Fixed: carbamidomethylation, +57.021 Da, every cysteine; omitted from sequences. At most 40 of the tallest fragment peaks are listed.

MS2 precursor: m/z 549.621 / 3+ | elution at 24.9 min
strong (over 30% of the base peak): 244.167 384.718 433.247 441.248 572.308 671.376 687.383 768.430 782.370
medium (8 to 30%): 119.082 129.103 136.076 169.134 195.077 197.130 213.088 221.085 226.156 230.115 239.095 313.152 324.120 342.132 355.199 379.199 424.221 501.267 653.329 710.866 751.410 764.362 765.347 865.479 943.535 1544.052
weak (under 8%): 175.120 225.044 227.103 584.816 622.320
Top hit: KPTNPDEPPVAEQPK [0.99]
Modifications: none | Formula: C72H115N19O25 | Protein match: Centrosomal protein of 76 kDa (CEP76, Q8TAP6) | Organism: Homo sapiens | Order not fixed by the main ion series: K1-P2, T3-N4, P5-D6, E12-Q13, P14-K15
Peaks accounted for: 129.103: y_1-H2O+, 169.134: internal-PV-CO, 197.130: internal-PV, 213.088: internal-PD, 226.156: b_2+, 227.103: internal-EP, 244.167: y_2+, 313.152: internal-PTN, 324.120: internal-PDE-H2O, 342.132: internal-PDE, 355.199: y_3-NH3+, 384.718: y_7++, 424.221: b_4-NH3+, 433.247: y_8++, 441.248: b_4+, 501.267: y_4+, 572.308: y_5+, 622.320: internal-PPVAEQ, 653.329: b_6+, 671.376: y_6+, 751.410: y_7-NH3+, 764.362: b_7-H2O+, 765.347: b_7-NH3+, 768.430: y_7+, 782.370: b_7+, 865.479: y_8+

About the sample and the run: The origin of the sample is Homo sapiens. Fragmentation | HCD.